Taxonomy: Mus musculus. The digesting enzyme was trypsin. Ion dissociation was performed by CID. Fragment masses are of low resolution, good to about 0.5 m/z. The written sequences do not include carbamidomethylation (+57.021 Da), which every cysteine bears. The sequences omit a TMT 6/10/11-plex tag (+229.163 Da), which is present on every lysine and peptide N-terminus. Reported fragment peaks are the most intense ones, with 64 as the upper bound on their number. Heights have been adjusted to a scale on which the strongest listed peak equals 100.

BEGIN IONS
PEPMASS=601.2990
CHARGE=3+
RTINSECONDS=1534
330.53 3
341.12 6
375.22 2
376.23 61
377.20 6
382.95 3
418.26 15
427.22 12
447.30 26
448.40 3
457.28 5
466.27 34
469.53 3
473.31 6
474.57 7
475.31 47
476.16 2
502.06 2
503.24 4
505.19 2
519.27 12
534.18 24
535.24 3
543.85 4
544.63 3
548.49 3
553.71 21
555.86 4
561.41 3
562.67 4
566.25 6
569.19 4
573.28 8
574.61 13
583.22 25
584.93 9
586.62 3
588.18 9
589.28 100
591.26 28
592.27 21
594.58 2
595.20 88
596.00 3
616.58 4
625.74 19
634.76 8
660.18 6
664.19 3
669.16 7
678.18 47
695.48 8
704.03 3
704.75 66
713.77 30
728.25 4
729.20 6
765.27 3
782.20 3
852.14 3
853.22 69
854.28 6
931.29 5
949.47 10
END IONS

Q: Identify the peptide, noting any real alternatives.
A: SSMCSAPSSSGSAK
Reliability: 99%
Alternative assignments: none

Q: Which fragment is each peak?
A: 376.23 y1, 377.20 y1 13C, 427.22 y7^2 or b6^2, 447.30 y2, 448.40 y2 13C, 475.31 y8^2, 519.27 b8^2, 534.18 y3, 553.71 b9-18^2, 573.28 y4-18, 591.26 y4, 595.20 precursor-18^3, 678.18 y5 or b12^2, 704.75 b13-18^2, 713.77 b13^2, 765.27 y6, 782.20 b5, 853.22 b6, 854.28 b6 13C, 949.47 y8

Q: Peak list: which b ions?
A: b5, b6, b8 and b13.

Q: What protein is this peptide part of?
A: MTSS I-BAR domain containing 2 (Mtss2, F7D291), residues 156 to 169.

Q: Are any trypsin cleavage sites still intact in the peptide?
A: Missed sites: 0.